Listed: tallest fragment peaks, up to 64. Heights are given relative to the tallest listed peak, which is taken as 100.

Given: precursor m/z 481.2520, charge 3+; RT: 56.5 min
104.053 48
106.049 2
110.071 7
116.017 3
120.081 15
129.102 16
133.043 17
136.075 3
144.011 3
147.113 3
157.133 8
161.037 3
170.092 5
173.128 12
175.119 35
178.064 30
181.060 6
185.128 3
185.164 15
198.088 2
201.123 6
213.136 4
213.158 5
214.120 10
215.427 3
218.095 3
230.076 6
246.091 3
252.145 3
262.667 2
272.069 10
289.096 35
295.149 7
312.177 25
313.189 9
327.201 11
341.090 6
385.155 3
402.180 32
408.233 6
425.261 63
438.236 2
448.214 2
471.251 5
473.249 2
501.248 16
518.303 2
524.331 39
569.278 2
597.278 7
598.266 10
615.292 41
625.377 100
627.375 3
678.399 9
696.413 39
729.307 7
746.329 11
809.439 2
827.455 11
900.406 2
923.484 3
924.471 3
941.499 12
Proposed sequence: C(cam)QLVNMATVLHR (confidence 99%)
Matched intensity: 84% | Taxon: Nasonia vitripennis | Observed mass: 1440.734 Da | Residues whose order the peaks leave open: C1-Q2
Interpreted peaks: {"y1+": 175.119, "y2+": 312.177, "y3+": 425.261, "y3++": 213.136, "y4+": 524.331, "y4++": 262.667, "y5+": 625.377, "y5++": 313.189, "y6+": 696.413, "y7+": 827.455, "y8+": 941.499, "y8++": 471.251, "b2+": 289.096, "b3+": 402.180, "b4+": 501.248, "b5+": 615.292, "b6+": 746.329, "y2-NH3+": 295.149, "y3-NH3+": 408.233, "y6-H2O+": 678.399, "y7-H2O+": 809.439, "y8-H2O+": 923.484, "y8-NH3+": 924.471, "b2-NH3+": 272.069, "b3-NH3+": 385.155, "b5-H2O+": 597.278, "b5-NH3+": 598.266, "b6-NH3+": 729.307, "b8-H2O+": 900.406, "a1+": 133.043, "a4+": 473.249, "internal-TV-CO": 173.128, "internal-LV-CO": 185.164, "internal-TV": 201.123, "internal-LV": 213.158, "internal-VN": 214.120, "internal-NM-CO": 218.095, "internal-NM": 246.091, "internal-LVN": 327.201, "imm. M": 104.053, "imm. H": 110.071}

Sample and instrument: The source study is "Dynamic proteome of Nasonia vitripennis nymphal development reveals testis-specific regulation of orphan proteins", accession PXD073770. Species sampled: Nasonia vitripennis. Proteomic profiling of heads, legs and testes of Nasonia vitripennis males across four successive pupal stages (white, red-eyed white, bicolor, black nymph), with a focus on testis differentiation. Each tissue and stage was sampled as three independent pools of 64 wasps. Digestion enzyme: trypsin. Data acquired on Q Exactive HF.